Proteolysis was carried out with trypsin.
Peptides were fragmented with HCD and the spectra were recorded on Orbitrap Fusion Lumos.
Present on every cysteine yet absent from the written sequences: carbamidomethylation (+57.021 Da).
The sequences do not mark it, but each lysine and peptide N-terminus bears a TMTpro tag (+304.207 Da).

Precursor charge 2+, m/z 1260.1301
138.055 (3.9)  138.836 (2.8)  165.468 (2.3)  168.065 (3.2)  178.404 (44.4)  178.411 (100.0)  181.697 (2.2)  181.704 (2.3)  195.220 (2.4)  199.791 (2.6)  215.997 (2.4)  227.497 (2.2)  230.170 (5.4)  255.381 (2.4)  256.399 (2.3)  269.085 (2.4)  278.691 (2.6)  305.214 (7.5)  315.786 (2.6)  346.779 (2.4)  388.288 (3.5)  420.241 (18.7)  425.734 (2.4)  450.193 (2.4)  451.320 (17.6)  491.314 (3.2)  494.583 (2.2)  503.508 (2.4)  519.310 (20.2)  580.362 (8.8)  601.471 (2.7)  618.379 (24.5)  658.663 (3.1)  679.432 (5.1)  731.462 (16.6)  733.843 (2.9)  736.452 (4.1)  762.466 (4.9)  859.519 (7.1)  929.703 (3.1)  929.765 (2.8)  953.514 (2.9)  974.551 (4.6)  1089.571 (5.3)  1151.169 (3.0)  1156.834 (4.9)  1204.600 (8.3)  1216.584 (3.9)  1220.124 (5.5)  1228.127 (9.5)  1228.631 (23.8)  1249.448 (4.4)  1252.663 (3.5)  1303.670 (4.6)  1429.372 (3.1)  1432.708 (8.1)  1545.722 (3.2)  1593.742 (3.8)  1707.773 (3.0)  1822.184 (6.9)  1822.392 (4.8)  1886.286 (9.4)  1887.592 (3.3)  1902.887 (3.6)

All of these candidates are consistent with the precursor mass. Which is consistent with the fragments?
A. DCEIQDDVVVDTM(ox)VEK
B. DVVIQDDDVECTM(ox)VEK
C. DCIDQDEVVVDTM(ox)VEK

Option B.

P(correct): 99%
Assigned peaks:
b3 618.379
parent-64^2 iso1 1228.631
b2 519.310
b1 420.241
y1 451.320
b4 731.462
parent-64^2 1228.127
y2 580.362
b8 1204.600
b10 1432.708
tag ion 305.214
b5 859.519
b7 1089.571
y3 679.432
y4-64 762.466
b6 974.551
b9 1303.670
y7 1216.584
a2 491.314
y10 1545.722